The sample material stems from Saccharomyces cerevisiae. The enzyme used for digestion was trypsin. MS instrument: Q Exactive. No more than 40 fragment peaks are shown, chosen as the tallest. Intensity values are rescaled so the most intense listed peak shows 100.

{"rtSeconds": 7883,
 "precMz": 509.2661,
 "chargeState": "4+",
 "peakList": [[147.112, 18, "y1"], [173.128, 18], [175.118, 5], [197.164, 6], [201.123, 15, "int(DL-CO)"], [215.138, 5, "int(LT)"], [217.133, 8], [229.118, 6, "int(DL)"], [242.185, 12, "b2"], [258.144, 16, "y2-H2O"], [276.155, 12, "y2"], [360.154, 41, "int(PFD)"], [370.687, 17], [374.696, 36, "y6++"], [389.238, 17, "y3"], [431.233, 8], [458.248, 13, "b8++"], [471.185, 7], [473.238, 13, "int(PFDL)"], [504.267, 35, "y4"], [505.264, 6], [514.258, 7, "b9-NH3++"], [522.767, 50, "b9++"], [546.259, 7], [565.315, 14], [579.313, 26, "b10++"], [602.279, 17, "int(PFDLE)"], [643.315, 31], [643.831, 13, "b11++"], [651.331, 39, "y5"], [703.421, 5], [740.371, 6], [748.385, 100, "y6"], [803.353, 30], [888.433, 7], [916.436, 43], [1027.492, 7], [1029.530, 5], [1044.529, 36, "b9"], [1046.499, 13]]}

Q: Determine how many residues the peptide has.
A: Number of residues: 17.

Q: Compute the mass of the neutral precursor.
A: 2033.035 Da. Working: subtract the proton mass 1.00728 from the m/z, then multiply by 4.

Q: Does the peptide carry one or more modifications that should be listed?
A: Yep: methylthio (MMTS) blocking on C4.

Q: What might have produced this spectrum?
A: KLTC(+45.99)RPGLELEPFDLEK
Certainty: very high
Runners-up: none close

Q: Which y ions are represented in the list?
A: y1, y2, y3, y4, y5 and y6.

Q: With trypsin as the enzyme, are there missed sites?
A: Missed after K1; count 1.

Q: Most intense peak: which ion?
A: m/z 748.385 is due to y6, that is, the last 6 residues (PFDLEK), charge 1+.